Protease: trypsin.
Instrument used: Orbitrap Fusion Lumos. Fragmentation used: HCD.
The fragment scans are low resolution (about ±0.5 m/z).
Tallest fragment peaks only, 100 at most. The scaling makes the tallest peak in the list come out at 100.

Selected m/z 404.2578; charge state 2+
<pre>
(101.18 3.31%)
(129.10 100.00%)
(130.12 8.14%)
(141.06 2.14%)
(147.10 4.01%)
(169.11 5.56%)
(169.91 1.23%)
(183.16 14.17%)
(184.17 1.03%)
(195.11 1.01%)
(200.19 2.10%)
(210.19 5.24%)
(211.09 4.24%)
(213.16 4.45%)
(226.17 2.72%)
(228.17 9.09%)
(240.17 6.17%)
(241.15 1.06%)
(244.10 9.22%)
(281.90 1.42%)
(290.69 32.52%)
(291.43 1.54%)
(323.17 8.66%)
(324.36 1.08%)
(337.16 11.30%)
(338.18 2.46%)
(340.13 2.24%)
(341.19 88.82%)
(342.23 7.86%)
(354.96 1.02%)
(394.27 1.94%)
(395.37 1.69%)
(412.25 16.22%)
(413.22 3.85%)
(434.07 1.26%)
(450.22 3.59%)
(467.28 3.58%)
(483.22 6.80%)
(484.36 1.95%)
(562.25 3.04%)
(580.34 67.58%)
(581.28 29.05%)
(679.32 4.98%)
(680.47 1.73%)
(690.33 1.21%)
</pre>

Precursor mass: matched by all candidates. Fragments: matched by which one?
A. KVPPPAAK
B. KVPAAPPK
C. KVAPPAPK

B (KVPAAPPK). b and y ions matched: 7 for A, 11 for B and 8 for C.

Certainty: almost certain
Annotation:
m/z 129.10: y1-18
m/z 341.19: y3
m/z 580.34: y6
m/z 290.69: y6^2+
m/z 581.28: y6 iso1
m/z 412.25: y4
m/z 244.10: y2
m/z 228.17: b2
m/z 323.17: y3-18
m/z 483.22: y5
m/z 210.19: b2-18
m/z 679.32: y7
m/z 147.10: y1
m/z 413.22: y4 iso1
m/z 450.22: b5-17
m/z 467.28: b5
m/z 101.18: a1
m/z 226.17: y2-18
m/z 340.13: y7^2+
m/z 200.19: a2
m/z 484.36: y5 iso1
m/z 680.47: y7 iso1